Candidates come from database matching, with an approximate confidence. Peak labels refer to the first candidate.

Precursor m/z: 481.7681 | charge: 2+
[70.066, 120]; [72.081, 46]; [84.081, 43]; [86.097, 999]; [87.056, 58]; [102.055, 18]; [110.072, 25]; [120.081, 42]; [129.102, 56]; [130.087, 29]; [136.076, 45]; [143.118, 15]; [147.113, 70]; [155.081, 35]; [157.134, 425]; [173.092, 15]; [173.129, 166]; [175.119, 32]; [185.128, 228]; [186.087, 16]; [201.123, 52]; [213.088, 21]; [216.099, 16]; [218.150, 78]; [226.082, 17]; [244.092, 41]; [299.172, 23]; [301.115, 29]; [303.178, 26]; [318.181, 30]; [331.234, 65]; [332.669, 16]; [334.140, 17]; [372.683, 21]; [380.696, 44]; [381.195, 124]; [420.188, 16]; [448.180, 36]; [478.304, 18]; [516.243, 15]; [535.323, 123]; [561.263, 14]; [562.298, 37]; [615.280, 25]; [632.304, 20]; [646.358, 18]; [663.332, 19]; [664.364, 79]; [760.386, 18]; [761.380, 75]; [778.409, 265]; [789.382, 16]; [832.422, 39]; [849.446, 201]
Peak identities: y1 +K 147.113, y2 +A 218.150, y3 +L 331.234, y4 +F 478.304, y5 +G 535.323, y6 +E 664.364, y7 +N 778.409, y8 +A 849.446, b2 +LA 185.128, b3 +N 299.172, b6 +EGF 632.304, y1-H2O 129.102, y1-NH3 130.087, y2-NH3 201.123, y6-H2O 646.358, y7-NH3 761.380, y7-NH3^2 381.195, y8-NH3 832.422, b6-NH3 615.280, a2 157.134, internal AN 186.087, internal NE-CO 216.099, internal NE-H2O 226.082, internal NE 244.092, internal NEG 301.115, internal GFL 318.181, internal EGF 334.140, internal NEGF 448.180, K-NH3 immonium 84.081, L/I immonium 86.097, N immonium 87.056, E immonium 102.055, F immonium 120.081
Ranked matches:
- LANEGFLAK (firm)
Modified residues: none | Chemical formula: C44H71N11O13 | Calculated mass: 961.5233 Da | Mass error: -1.7 ppm | Cleavages seen: 8 of 8 | Neutral mass: 961.522 Da | Order not shown by the fragments: none

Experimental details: The sample derives from Methylocystis hydrogenophila. Peptides were produced with trypsin as the protease. MS instrument: Q Exactive.